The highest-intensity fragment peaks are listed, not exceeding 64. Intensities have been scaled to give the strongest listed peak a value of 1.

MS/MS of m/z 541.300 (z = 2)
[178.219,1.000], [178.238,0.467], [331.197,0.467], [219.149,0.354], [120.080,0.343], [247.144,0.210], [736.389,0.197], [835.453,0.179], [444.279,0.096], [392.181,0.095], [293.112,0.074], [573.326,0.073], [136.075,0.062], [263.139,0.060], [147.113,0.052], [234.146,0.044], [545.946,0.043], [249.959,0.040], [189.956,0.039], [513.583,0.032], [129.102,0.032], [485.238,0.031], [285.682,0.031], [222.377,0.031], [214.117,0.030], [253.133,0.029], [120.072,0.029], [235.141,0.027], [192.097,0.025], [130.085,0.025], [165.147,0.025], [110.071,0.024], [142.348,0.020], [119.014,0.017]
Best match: VFVYELPSK
Estimated probability: 99%
Mods: none | Molecular formula: C53H80N10O14 | Theoretical neutral mass: 1080.5855 Da | Cleavages seen: 7 of 8 | Taxon: Arabidopsis thaliana
Fragment matches:
y3 331.20
a2 219.15
immonium F 120.08
b2 247.14
y6 736.39
y7 835.45
y4 444.28
VYE internal 392.18
YE internal 293.11
y5 573.33
immonium Y 136.08
VY internal 263.14
y1 147.11
y2 234.15
y1-18 129.10
y1-17 130.09

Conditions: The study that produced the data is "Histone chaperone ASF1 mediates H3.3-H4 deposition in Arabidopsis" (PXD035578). This one is from Arabidopsis thaliana. Recorded for this sample: strain: Col-0; method: IP-MS, 140 min gradient, Orbitrap. The enzyme used for digestion was trypsin. Fragmentation: HCD.